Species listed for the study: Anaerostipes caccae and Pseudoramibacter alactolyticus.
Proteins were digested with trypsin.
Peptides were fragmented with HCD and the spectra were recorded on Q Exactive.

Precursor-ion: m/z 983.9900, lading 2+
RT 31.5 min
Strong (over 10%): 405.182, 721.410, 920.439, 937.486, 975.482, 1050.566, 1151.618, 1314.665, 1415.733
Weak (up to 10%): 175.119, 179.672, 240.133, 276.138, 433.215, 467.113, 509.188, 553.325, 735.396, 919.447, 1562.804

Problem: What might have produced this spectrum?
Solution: M[Oxidation]KEFTYTITDPAGIHAR (99%)

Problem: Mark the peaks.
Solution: y1 at 175.119, b2 at 276.138, b3 at 405.182, y5 at 553.325, y7 at 721.410, y9 at 937.486, prec-17^2+ at 975.482, y10 at 1050.566, y11 at 1151.618, y12 at 1314.665, y13 at 1415.733, y14 at 1562.804

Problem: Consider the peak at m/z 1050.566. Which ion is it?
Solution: The ion y10 gives the peak at m/z 1050.566; it corresponds to the last 10 residues (ITDPAGIHAR), charge 1+.